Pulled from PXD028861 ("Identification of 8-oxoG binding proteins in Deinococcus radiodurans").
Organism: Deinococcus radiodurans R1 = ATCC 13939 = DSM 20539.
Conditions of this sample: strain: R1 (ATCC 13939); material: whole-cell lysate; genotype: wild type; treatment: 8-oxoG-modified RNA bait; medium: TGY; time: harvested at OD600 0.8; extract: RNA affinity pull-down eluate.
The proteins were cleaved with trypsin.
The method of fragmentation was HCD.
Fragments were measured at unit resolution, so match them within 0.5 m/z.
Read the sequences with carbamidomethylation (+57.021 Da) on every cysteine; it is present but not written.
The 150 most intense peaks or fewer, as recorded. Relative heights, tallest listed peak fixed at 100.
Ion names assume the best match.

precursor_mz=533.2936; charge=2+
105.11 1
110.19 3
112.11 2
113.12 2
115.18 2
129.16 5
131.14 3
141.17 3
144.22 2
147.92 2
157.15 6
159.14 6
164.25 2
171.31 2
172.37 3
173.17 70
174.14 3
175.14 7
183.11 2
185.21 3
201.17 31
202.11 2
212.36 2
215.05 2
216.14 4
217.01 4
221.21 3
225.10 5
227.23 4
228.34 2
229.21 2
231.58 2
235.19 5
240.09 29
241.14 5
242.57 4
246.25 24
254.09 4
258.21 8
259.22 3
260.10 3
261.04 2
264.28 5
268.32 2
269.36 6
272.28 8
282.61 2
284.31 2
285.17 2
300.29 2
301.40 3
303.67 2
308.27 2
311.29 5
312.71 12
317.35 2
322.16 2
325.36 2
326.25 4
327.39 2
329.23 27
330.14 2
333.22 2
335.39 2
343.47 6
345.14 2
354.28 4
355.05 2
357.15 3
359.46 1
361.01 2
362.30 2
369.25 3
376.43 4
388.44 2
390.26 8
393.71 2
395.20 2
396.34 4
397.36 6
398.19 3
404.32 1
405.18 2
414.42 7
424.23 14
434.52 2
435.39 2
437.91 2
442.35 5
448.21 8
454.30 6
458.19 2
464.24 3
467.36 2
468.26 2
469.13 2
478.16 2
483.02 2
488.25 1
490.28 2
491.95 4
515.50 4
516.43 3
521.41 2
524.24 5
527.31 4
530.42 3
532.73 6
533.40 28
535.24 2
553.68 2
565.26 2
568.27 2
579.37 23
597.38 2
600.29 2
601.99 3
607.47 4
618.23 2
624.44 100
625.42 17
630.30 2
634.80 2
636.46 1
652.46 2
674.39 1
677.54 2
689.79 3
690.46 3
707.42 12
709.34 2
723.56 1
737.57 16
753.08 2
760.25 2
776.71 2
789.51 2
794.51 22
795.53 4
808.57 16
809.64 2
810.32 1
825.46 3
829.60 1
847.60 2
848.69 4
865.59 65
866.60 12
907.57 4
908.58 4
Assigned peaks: y1 = 175.14; y4 = 390.26; y5 = 527.31; y6 = 624.44; y6^2 = 312.71; y7 = 737.57; y8 = 808.57; y9 = 907.57; b2 = 159.14; b3 = 258.21; b4 = 329.23; b5 = 442.35; y1-18 = 157.15; b2-18 = 141.17; b3-18 = 240.09; b4-18 = 311.29; b5-18 = 424.23; b6-18 = 521.41; a2 = 131.14; immonium H = 110.19; y6 iso1 = 625.42; y8 iso1 = 809.64
Hits:
* GTVALPHGTGR	0.99
Chemical formula: C45H76N16O14
Error: -0.0 ppm
Matched intensity: 32%
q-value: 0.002
Protein match: Large ribosomal subunit protein uL1 (rplA, Q9RSS8)
Protein positions: 61-71
Precursor neutral mass: 1064.573 Da
Order taken from the database: G1-T2, G8-G10